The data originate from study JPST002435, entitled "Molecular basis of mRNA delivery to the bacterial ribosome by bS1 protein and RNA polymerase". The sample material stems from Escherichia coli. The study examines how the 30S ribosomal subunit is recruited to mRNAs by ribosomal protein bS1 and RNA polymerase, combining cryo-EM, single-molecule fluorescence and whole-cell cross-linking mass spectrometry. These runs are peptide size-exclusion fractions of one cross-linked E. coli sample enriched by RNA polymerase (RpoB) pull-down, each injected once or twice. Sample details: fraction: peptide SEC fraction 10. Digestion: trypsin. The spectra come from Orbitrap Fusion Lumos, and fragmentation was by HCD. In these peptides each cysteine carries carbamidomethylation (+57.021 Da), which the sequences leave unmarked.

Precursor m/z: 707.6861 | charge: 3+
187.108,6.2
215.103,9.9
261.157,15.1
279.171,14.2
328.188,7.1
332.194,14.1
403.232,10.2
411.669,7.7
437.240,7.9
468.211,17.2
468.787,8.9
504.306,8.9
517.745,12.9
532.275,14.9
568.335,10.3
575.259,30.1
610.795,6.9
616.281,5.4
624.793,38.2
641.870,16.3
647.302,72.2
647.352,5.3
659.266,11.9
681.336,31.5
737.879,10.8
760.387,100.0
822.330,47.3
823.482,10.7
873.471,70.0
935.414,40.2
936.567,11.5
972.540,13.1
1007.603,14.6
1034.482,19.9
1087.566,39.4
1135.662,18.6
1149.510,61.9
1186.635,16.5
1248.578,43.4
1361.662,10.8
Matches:
- KDEDGNYLVDVILDEAANK, very high, 99%
Mods: none
Chemical formula: C91H145N23O35
Monoisotopic mass: 2120.0273 Da
Error: +4.3 ppm
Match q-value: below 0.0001
Identified fragments: 261.157 = y2, 332.194 = y3, 403.232 = y4, 532.275 = y5, 647.302 = y6, 760.387 = y7, 873.471 = y8, 437.240 = y8(2+), 972.540 = y9, 1087.566 = y10, 1186.635 = y11, 659.266 = b6, 822.330 = b7, 411.669 = b7(2+), 935.414 = b8, 468.211 = b8(2+), 1034.482 = b9, 517.745 = b9(2+), 1149.510 = b10, 575.259 = b10(2+), 1248.578 = b11, 624.793 = b11(2+), 1361.662 = b12, 681.336 = b12(2+), 737.879 = b13(2+), 616.281 = b11-17(2+), 187.108 = VD-28 internal, 215.103 = VD internal, 328.188 = LVD internal